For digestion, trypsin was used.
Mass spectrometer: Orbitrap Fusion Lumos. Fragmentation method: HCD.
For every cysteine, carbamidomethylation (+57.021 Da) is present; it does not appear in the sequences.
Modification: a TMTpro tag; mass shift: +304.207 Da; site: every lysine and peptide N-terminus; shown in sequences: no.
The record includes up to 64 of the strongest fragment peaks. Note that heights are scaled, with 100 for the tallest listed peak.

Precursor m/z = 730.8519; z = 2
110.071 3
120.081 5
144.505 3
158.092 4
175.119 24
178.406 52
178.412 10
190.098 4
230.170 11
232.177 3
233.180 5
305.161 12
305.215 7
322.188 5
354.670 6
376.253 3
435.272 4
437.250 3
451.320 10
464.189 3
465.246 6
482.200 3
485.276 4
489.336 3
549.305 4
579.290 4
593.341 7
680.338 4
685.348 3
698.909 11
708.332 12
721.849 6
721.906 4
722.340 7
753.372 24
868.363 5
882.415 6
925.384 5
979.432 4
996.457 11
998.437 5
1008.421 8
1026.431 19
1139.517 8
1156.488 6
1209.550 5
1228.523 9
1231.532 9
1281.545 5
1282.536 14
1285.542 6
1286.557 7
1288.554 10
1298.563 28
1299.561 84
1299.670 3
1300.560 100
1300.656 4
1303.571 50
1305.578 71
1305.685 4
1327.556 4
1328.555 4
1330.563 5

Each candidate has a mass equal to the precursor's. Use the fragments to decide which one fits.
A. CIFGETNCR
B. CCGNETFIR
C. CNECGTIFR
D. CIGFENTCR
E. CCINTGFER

Choice C (CNECGTIFR).

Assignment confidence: confident
What each peak is:
- y1, 175.12
- y6, 753.37
- b6, 1026.43
- b3, 708.33
- y2-NH3, 305.16
- y8, 996.46
- b7, 1139.52
- b6-H2O, 1008.42
- intact tag, 305.22
- y5, 593.34
- p-NH3++, 722.34
- b1, 465.25
- y7, 882.42
- p-H2O++, 721.85
- b4, 868.36
- b5, 925.38
- a6, 998.44
- y2, 322.19
- Imm-F, 120.08
- b2, 579.29
- y8-NH3, 979.43
- y1-NH3, 158.09
- y3, 435.27
- a3, 680.34
- a1, 437.25